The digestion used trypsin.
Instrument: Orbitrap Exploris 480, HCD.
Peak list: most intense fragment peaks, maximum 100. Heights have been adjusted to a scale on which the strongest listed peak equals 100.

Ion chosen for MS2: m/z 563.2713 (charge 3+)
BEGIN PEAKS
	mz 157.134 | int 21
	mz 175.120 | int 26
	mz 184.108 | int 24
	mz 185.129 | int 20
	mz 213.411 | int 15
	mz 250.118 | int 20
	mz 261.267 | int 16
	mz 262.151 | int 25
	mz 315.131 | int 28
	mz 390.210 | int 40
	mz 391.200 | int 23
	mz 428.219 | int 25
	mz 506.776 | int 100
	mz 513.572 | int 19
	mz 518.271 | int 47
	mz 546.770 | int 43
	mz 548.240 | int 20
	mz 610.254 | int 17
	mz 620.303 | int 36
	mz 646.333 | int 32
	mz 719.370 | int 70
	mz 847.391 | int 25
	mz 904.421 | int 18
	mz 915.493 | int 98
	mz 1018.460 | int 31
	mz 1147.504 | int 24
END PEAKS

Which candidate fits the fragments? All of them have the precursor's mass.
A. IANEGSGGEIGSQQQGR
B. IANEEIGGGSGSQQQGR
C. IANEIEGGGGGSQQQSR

Choose C, IANEIEGGGGGSQQQSR. Matching b and y ions: 3 for A, 6 for B and 11 for C.

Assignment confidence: 99%
Annotation: 175.120 (y1) | 262.151 (y2) | 390.210 (y3) | 518.271 (y4) | 646.333 (y5) | 847.391 (y8) | 904.421 (y9) | 1018.460 (y11) | 1147.504 (y12) | 185.129 (b2) | 428.219 (b4) | 157.134 (a2) | 315.131 (int(ANE))